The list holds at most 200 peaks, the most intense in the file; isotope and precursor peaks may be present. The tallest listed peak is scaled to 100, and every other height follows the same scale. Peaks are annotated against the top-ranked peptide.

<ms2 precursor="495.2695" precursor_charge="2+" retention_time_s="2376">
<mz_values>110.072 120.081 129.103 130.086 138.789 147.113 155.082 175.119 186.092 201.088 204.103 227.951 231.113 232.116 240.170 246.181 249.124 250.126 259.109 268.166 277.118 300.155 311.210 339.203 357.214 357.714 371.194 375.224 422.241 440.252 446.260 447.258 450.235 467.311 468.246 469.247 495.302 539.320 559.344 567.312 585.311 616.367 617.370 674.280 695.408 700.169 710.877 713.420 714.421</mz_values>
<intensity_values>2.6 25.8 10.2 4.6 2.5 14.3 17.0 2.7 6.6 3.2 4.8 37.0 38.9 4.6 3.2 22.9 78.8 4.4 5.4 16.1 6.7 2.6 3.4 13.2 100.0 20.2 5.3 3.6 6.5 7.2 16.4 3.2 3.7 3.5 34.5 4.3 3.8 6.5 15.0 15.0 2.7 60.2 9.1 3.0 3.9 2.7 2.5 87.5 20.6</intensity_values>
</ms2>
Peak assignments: 120.081 [Imm-F] | 129.103 [y1-H2O] | 130.086 [y1-NH3] | 147.113 [y1] | 155.082 [internal PG] | 201.088 [internal AE] | 246.181 [y2] | 249.124 [a2] | 250.126 [a2 13C] | 259.109 [b2-H2O] | 268.166 [internal PGL] | 277.118 [b2] | 300.155 [internal AEV] | 339.203 [internal PGLA] | 357.214 [y7(2+)] | 357.714 [y7(2+) 13C] | 371.194 [internal GLAE] | 375.224 [y3] | 446.260 [y4] | 468.246 [internal PGLAE] | 469.247 [internal PGLAE 13C] | 559.344 [y5] | 567.312 [internal PGLAEV] | 616.367 [y6] | 617.370 [y6 13C] | 695.408 [y7-H2O] | 713.420 [y7] | 714.421 [y7 13C]
Assignment: EFPGLAEVK
Conf.: 99%
Chemical formula: C46H72N10O14
Theoretical neutral mass: 988.5229 Da
Matched intensity: 80%
Measured neutral mass: 988.524 Da
Order not shown by the fragments: E1-F2

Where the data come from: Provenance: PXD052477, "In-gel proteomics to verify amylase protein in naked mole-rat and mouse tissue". Species listed for the study: Mus musculus and Heterocephalus glaber. Sample details: extract: in-gel tryptic digest. Digestion enzyme: trypsin. Fragment spectra were generated by HCD and measured on Orbitrap Exploris 480.